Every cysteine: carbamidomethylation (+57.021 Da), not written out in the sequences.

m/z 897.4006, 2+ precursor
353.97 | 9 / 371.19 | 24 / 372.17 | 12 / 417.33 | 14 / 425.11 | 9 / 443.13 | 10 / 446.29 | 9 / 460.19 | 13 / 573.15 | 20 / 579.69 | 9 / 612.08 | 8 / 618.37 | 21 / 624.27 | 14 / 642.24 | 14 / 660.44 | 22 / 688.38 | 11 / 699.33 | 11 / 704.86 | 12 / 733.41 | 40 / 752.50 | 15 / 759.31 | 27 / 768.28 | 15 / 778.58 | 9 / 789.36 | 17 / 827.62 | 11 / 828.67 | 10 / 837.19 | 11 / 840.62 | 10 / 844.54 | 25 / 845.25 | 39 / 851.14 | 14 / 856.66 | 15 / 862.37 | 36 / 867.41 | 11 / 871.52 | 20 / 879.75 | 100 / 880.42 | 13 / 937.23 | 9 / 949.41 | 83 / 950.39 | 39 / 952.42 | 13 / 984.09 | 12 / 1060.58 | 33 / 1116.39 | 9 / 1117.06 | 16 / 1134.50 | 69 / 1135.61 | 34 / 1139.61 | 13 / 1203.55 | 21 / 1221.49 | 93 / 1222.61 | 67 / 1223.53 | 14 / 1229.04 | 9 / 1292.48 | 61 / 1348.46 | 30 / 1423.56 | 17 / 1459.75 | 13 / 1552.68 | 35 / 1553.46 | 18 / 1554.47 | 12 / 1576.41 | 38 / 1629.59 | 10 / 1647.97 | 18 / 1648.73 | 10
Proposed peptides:
#1 IQEMASGQSEDGDEVAK, 0.99
PTMs: none
Elemental formula: C71H116N20O32S
Matched intensity: 58%
Protein: Stress-induced protein sti1, putative (Tb05.26K5.210, Q57ZX0)
Position in protein: 477-493
Taxon: Trypanosoma brucei
Precursor neutral mass: 1792.787 Da
Fragment matches: 353.97 b3-NH3, 371.19 b3, 446.29 y4, 573.15 b5, 618.37 y6, 642.24 b6-H2O, 660.44 b6, 699.33 b7-H2O, 733.41 y7, 845.25 b8, 862.37 y8, 949.41 y9, 950.39 y9 isotope, 1116.39 y11-H2O, 1134.50 y11, 1135.61 y11 isotope, 1203.55 y12-H2O, 1221.49 y12, 1222.61 y12 isotope, 1292.48 y13, 1348.46 b13, 1423.56 y14, 1552.68 y15, 1576.41 b15, 1629.59 b16-H2O

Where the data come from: Species of origin: Trypanosoma brucei. Enzymatic digestion was performed using trypsin. Spectra were acquired by CID fragmentation; the instrument was LTQ Orbitrap. The fragment scans are low resolution (about ±0.5 m/z).